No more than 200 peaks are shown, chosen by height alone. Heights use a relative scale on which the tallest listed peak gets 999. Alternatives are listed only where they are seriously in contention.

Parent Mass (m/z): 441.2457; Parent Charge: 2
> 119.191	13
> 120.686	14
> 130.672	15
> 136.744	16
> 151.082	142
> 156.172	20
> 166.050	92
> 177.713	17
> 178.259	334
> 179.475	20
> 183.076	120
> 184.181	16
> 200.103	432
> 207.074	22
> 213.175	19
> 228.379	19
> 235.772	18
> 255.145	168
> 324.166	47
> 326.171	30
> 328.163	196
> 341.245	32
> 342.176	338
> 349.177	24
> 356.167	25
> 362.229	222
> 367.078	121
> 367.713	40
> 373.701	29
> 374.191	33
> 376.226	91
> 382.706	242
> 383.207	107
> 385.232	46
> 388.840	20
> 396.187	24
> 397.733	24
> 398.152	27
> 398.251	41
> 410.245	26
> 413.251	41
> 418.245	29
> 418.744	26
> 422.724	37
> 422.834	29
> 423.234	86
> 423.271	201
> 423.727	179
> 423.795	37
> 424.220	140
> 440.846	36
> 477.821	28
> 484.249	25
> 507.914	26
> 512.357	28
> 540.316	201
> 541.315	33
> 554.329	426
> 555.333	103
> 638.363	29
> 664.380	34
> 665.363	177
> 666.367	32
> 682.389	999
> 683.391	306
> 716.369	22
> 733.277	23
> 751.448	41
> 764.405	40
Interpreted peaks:
183.076: b2-NH3
200.103: b2
255.145: y2
324.166: y3-H2O
328.163: b3
342.176: y3
373.701: b7-H2O(2+)
374.191: b7-NH3(2+)
382.706: b7(2+)
383.207: b7(2+) iso1
423.234: b4-H2O
424.220: b4-NH3
540.316: b5
541.315: b5 iso1
554.329: y5
555.333: y5 iso1
664.380: y6-H2O
665.363: y6-NH3
666.367: y6-NH3 iso1
682.389: y6
683.391: y6 iso1
764.405: b7
ID: AQQIVSHV
Confidence: 99%
Chemical formula: C38H64N12O12; Share of listed intensity explained: 64%; Backbone bonds with an ion: 5 of 7; Precursor neutral mass: 880.477 Da; Stretches of unproven order: A1-Q2, I4-V5

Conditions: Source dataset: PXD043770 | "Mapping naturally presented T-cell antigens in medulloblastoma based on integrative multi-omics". Sample source (organism): Homo sapiens. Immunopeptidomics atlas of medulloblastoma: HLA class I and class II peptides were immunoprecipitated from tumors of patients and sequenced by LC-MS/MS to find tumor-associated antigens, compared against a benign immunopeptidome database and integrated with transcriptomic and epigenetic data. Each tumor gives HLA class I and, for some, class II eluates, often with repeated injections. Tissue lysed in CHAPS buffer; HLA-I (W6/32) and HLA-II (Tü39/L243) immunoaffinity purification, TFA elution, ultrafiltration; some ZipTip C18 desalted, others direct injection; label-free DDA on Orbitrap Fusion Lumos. Conditions of this sample: material: brain tumor tissue; clinical group: medulloblastoma; extract: HLA class I immunoprecipitation (W6/32). There was no protease digestion in this experiment. The measurements used Orbitrap Fusion Lumos as the mass spectrometer and CID for fragmentation.